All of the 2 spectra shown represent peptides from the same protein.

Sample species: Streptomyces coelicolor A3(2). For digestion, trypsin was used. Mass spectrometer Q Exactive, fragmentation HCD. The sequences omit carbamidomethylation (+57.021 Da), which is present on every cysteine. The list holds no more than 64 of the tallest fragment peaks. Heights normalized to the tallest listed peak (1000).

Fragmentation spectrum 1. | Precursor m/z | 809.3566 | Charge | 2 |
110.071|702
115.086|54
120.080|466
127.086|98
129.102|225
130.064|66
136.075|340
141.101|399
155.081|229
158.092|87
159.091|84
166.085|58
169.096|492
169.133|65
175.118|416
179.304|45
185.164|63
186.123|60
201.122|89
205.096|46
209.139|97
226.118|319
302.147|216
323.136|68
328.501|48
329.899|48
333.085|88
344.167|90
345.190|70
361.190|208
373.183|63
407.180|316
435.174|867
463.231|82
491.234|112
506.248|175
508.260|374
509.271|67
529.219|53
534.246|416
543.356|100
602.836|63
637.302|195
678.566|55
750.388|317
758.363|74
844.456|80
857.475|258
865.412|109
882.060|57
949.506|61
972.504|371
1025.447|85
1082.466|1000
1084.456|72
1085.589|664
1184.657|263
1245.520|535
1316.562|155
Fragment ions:
175.118 y1
361.190 y2
508.260 y3
637.302 y4
750.388 y5
865.412 y6
1025.447 y7
1082.466 y8
1245.520 y9
1316.562 y10
205.096 b2
302.147 b3
373.183 b4
158.092 y1-NH3
344.167 y2-NH3
491.234 y3-NH3
345.190 a4
226.118 internal GPA
333.085 internal GCD
120.080 immonium F
136.075 immonium Y
159.091 immonium W
What it could be:
1. FGPAYGCDIEFWR: 99%

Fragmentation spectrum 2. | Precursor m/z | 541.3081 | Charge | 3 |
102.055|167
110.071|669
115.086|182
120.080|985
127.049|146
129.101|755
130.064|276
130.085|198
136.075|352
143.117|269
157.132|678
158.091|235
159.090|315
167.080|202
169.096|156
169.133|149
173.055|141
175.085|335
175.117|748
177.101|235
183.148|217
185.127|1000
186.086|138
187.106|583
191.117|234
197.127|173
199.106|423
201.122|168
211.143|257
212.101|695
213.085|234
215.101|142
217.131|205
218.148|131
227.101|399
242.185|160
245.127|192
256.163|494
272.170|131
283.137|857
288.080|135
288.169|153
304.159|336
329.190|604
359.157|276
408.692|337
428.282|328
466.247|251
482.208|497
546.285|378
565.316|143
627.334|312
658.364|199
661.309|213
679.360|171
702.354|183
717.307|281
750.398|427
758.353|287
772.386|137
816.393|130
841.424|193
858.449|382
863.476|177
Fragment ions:
175.117 y1
272.170 y2
288.169 y4++
858.449 y7
627.334 y11++
185.127 b2
256.163 b3
158.091 y1-NH3
841.424 y7-NH3
157.132 a2
283.137 internal PNA
102.055 immonium E
120.080 immonium F
What it could be:
1. LAAIPNAIPEGFRPR: 99%

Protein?
Exopolysaccharide phosphotransferase SCO2592 (SCO2592, Q9L1I4).

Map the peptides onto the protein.
LAAIPNAIPEGFRPR (189-203), FGPAYGCDIEFWR (562-574).

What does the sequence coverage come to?
Of the 942 residues in the protein, the peptides cover 28, or 3%.